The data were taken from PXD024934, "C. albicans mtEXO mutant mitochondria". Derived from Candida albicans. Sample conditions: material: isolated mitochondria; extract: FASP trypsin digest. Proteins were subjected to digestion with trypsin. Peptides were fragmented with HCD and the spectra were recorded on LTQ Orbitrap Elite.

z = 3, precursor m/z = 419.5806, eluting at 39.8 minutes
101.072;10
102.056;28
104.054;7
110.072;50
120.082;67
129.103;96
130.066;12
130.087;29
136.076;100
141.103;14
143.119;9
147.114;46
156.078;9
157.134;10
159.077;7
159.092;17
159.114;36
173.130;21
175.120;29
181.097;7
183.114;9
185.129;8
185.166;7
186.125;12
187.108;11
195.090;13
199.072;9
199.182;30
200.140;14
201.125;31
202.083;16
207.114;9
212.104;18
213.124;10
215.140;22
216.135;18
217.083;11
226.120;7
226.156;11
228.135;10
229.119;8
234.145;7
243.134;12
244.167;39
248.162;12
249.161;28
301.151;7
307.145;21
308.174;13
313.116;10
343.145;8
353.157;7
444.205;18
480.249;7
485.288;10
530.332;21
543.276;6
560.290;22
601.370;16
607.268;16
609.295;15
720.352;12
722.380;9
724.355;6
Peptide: LESVNLAASKPK
Reliability: 0.99
PTMs: none
Calculated mass: 1255.7136 Da
Precursor error: +5.1 ppm
Matched intensity: 27%
Taxon: Candida albicans
Precursor neutral mass: 1255.720 Da
Order not fixed by the main ion series: L1-E2, S3-N5, A8-K10
Fragment matches:
- imm(E), 102.056
- y1-18, 129.103
- y1-17, 130.087
- y1, 147.114
- a2, 215.140
- y2-18, 226.156
- b2, 243.134
- y2, 244.167
- y5, 530.332
- b5, 543.276
- y6, 601.370